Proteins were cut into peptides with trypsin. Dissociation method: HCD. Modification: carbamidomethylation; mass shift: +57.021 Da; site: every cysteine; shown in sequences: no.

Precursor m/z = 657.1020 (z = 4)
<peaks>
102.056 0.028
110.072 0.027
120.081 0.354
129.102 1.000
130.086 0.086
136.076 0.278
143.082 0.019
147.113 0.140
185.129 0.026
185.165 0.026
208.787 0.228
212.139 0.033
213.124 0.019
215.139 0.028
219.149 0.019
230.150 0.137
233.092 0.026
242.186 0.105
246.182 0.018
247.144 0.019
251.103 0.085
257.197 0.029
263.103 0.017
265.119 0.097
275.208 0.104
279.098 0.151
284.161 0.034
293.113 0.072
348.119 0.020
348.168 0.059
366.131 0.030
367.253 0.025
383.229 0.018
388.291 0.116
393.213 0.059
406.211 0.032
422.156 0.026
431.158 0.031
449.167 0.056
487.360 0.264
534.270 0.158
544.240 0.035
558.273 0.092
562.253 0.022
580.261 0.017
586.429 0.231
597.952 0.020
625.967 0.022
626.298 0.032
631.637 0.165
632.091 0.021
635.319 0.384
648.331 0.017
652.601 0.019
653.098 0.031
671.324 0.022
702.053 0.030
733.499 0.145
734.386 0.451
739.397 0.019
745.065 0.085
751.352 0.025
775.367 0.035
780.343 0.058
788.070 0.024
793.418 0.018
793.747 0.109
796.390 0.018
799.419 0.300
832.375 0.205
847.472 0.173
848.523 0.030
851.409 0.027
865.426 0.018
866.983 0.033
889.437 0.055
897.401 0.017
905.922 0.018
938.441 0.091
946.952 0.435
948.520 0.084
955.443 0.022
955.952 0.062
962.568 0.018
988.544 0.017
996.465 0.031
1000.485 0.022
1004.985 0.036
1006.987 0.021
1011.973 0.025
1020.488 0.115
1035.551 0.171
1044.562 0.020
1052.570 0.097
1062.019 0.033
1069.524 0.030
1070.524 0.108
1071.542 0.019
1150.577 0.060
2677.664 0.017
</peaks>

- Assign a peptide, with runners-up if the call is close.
  TKYEEEINKRTAAENDFVVLKK
Confidence: secure
Also possible: -

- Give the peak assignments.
  147.113,y1
275.208,y2
388.291,y3
487.360,y4
586.429,y5
733.499,y6
367.253,y6(2+)
848.523,y7
962.568,y8
866.983,y15(2+)
1052.570,y18(2+)
702.053,y18(3+)
745.065,y19(3+)
799.419,y20(3+)
230.150,b2
393.213,b3
780.343,b6
889.437,b15(2+)
946.952,b16(2+)
631.637,b16(3+)
1020.488,b17(2+)
129.102,y1-H2O
130.086,y1-NH3
257.197,y2-H2O
212.139,b2-H2O
213.124,b2-NH3
938.441,b16-NH3(2+)
1011.973,b17-NH3(2+)
652.601,parent-H2O(4+)
143.082,internal AA
219.149,internal FV-CO
242.186,internal LK
247.144,internal FV
263.103,internal DF
265.119,internal YE-CO
293.113,internal YE
422.156,internal YEE
102.056,Imm-E
120.081,Imm-F
136.076,Imm-Y

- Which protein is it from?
  Keratin, type II cytoskeletal 4 (KRT4, P19013), residues 225 to 246.

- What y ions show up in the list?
  y1, y2, y3, y4, y5, y6, y7, y8, y15, y18, y19 and y20.